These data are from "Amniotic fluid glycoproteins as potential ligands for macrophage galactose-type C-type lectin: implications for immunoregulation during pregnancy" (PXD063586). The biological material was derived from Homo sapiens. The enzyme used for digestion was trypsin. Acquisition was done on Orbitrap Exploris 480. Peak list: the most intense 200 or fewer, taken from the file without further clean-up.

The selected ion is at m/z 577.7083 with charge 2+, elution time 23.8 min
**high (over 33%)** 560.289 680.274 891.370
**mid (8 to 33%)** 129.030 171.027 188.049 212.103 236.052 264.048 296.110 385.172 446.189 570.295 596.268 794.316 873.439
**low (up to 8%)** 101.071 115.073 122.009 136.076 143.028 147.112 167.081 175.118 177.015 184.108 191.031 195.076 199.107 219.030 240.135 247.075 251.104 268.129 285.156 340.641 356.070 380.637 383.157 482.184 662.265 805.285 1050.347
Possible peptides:
1) NC[Methylthio]PNPTADC[Methylthio]K [near certain, 99%]
PTMs: methylthio (MMTS) blocking on C2 and methylthio (MMTS) blocking on C9; Chemical formula: C43H71N13O16S4; Explained intensity: 54%; Species: Homo sapiens; Observed mass: 1153.402 Da; Peptide ends: one end was not made by the enzyme
Matched peaks: y1 = 147.11, y2 = 296.11, y6 = 680.27, y6^2 = 340.64, y7 = 794.32, y8 = 891.37, y8^2 = 446.19, b2 = 264.05, y6-18 = 662.27, a2 = 236.05, int. PN-28 = 184.11, int. PT = 199.11, int. PN = 212.10, int. PTAD = 385.17, int. PNPTAD = 596.27